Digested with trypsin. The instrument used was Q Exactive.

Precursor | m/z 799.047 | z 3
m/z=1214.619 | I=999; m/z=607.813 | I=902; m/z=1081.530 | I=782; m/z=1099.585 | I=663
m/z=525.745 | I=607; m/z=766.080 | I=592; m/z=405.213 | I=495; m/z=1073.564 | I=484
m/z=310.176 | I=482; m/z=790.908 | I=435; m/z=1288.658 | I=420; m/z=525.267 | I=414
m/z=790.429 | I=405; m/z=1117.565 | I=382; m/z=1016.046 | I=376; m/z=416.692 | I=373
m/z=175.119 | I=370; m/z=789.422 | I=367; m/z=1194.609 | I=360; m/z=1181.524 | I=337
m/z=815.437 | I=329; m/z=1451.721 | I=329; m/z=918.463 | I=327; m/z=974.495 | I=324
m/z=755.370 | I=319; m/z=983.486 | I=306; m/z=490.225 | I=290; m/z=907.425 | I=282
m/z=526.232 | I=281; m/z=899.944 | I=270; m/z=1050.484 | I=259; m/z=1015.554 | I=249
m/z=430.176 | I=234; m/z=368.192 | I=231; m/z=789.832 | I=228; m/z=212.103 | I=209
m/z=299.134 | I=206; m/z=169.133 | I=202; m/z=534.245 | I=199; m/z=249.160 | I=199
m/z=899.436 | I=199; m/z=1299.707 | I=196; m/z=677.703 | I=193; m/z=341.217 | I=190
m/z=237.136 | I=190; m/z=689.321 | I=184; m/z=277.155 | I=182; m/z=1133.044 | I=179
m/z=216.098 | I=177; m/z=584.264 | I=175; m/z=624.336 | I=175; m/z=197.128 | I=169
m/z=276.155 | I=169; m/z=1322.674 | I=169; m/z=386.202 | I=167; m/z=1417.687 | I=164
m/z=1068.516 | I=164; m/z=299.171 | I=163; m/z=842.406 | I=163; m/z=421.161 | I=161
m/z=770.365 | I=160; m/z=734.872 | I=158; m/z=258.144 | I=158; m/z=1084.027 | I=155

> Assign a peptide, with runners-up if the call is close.
MPNSPAPHFAMPPIHEDHLEK - firm

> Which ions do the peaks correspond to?
m/z 258.144: y2-18
m/z 276.155: y2
m/z 299.134: int. PNS
m/z 416.692: b8^2
m/z 430.176: b4
m/z 490.225: b9^2
m/z 525.745: b10^2
m/z 584.264: int. PHFAM
m/z 607.813: y10^2
m/z 689.321: int. PPIHED
m/z 755.370: y20^3
m/z 770.365: y6
m/z 842.406: y14-17^2
m/z 899.436: y15^2
m/z 899.944: y15^2 M+1
m/z 907.425: y7
m/z 983.486: y17^2
m/z 1050.484: b10
m/z 1084.027: y19^2
m/z 1117.565: y9
m/z 1181.524: b11
m/z 1214.619: y10
Likely also present: LREFEEGLVSQYK, 2+, precursor 799.41. Ions: y2 310.176, y4 525.267, y5 624.336, b8 974.495, b9 1073.564, b11 1288.658, b12 1451.721